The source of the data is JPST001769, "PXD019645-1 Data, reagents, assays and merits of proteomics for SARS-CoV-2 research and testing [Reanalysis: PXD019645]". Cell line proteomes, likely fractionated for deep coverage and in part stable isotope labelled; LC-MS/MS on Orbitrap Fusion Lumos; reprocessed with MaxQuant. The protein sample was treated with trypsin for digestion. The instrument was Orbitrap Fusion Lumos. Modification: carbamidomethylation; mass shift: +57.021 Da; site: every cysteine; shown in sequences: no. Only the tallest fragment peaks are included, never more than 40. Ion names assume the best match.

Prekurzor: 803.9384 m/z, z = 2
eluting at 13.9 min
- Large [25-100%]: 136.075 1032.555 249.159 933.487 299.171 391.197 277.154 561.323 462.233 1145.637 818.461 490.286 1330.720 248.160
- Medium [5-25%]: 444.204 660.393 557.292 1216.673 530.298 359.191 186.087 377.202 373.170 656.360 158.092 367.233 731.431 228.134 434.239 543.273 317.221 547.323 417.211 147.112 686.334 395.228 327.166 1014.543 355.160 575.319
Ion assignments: 147.112 y1, 248.160 y2, 377.202 y3, 490.286 y4, 561.323 y5, 660.393 y6, 731.431 y7, 818.461 y8, 933.487 y9, 1032.555 y10, 1145.637 y11, 1216.673 y12, 1330.720 y13, 277.154 b2, 391.197 b3, 462.233 b4, 575.319 b5, 359.191 y3-H2O, 1014.543 y10-H2O, 249.159 a2, 434.239 a4, 547.323 a5, 158.092 int. NA-CO, 186.087 int. NA, 228.134 int. LN, 299.171 int. LNA, 373.170 int. VDSA, 136.075 Imm-Y
Assignment: YLNALVDSAVALETK - high
Chemical formula: C72H119N17O24; Error: +0.5 ppm; Matched intensity: 87%; Bond coverage: 13 of 14; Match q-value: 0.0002; Precursor neutral mass: 1605.862 Da; Residues whose order the peaks leave open: Y1-L2